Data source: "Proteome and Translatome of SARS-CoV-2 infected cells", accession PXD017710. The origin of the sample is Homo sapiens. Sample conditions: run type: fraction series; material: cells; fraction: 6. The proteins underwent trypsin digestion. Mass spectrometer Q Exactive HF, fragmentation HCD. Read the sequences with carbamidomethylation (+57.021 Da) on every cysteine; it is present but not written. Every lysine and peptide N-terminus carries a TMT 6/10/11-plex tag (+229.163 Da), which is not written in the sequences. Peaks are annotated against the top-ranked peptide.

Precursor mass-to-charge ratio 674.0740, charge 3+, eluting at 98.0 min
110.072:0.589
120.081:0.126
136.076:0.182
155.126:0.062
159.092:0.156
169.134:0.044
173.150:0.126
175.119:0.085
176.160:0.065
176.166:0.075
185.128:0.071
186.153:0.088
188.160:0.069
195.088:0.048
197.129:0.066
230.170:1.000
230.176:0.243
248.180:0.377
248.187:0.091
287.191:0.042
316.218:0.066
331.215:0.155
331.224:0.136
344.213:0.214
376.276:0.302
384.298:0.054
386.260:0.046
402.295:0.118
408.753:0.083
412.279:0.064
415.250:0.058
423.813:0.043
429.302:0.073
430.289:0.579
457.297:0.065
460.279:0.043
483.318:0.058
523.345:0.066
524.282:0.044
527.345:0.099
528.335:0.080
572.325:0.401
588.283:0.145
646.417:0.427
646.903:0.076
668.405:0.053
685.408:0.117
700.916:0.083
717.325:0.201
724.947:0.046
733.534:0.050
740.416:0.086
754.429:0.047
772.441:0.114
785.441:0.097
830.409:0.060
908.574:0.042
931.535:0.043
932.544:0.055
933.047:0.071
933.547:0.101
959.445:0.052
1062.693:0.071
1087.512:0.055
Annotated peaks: 159.092 (imm W), 230.170 (whole tag), 316.218 (a1), 344.213 (b1), 376.276 (y1), 423.813 (y3++), 429.302 (a2), 457.297 (b2), 572.325 (b3), 668.405 (y7++), 685.408 (b4), 724.947 (y8++), 733.534 (y2), 754.429 (b5-H2O), 772.441 (b5), 1062.693 (y5)
Putative peptide: NLDLSWSELKK
Conf.: 0.99
Mass error: +1.4 ppm; Explained intensity: 33%; Bond coverage: 9 of 10; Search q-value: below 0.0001; Protein's organism: Homo sapiens; Residues the ladder does not order: S7-E8